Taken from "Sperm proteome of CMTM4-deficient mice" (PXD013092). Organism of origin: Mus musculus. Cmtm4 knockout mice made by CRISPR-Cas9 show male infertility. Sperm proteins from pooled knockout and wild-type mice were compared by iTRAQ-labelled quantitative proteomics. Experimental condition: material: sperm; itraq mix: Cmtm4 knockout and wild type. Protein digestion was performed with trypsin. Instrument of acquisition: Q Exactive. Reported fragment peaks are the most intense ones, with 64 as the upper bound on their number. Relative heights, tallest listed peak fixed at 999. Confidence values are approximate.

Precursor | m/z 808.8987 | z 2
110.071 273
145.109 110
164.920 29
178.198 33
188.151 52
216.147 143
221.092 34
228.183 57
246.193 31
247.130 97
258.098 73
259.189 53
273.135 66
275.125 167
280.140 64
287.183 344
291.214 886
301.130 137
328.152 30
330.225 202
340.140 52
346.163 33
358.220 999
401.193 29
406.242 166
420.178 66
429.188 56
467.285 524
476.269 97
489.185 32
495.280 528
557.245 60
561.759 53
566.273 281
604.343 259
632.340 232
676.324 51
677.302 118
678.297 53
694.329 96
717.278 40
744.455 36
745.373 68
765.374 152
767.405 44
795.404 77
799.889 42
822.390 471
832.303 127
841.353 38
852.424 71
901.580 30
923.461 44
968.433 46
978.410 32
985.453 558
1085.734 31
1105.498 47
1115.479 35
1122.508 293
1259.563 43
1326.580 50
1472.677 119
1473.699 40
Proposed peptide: [+144.1021]-AAAHHYGAQC[+57.0215]DK[+144.1021]
Probability: 99%
Modified residues: an iTRAQ 4-plex tag on the N-terminus, carbamidomethylation on C10 and an iTRAQ 4-plex tag on K12 | Chemical formula: C63[13C]6H105N21[15N]2O20S | Monoisotopic mass: 1615.7769 Da | Precursor error: +3.7 ppm | Protein match: NADH dehydrogenase [ubiquinone] 1 alpha subcomplex subunit 8 (Ndufa8, Q9DCJ5) | Protein positions: 27-38 | Protein's organism: Mus musculus
Fragment annotation: y1 +K[+144.1021] 291.21, y2 +D 406.24, y3 +C[+57.0215] 566.27, y4 +Q 694.33, y5 +A 765.37, y6 +G 822.39, y7 +Y 985.45, y8 +H 1122.51, y8^2+ 561.76, y9 +H 1259.56, b1 +[+144.1021]-A 216.15, b2 +A 287.18, b3 +A 358.22, b4 +H 495.28, b5 +H 632.34, b6 +Y 795.40, b7 +G 852.42, b8 +A 923.46, b11 +QC[+57.0215]D 1326.58, y4-H2O 676.32, y4-NH3 677.30, y7-NH3 968.43, y8-NH3 1105.50, a1 188.15, a2 259.19, a3 330.23, a4 467.29, a5 604.34, a6 767.41, precursor-H2O^2+ 799.89, int YG 221.09, int HH-CO 247.13, int HY-CO 273.14, int HH 275.13, int AAH 280.14, int HY 301.13, int AHH 346.16, int HYGA 429.19, imm H 110.07, tag ion 145.11